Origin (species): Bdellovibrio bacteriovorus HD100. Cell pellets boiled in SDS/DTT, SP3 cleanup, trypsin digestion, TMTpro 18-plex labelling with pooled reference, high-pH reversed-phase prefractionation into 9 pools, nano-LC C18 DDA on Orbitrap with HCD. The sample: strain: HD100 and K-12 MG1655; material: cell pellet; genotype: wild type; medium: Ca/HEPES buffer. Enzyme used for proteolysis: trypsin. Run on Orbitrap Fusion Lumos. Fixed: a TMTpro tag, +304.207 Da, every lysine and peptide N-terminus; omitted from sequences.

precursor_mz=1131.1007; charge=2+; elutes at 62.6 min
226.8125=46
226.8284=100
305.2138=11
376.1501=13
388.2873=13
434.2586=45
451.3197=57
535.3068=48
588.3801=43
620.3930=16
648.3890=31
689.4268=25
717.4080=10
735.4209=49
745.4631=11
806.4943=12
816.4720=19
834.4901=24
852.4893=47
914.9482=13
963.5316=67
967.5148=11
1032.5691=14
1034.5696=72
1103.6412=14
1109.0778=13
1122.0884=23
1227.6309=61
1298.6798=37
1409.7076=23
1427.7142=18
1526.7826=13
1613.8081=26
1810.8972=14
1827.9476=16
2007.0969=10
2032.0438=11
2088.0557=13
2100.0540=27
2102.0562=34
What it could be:
#1 ETISVEAPYDYTHK (0.99)
Modifications: only the fixed ones; Monoisotopic mass: 2260.1873 Da; Precursor mass error: -0.2 ppm; Intensity explained: 72%; Backbone bonds with an ion: 12 of 13; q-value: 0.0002; Source protein: Elongation factor G 2 (fusA2, Q6MP77); Residues: 484-497
Explained peaks: intact tag 305.2138, int(PYD) 376.1501, b1 434.2586, y1 451.3197, b2 535.3068, y2 588.3801, a3 620.3930, b3 648.3890, y3 689.4268, b4-H2O 717.4080, b4 735.4209, a5 806.4943, b5-H2O 816.4720, b5 834.4901, y4 852.4893, b6 963.5316, y5 967.5148, b7 1034.5696, precursor-H2O++ 1122.0884, y7 1227.6309, y8 1298.6798, b10 1409.7076, y9 1427.7142, y10 1526.7826, y11 1613.8081, b13 1810.8972, y13 1827.9476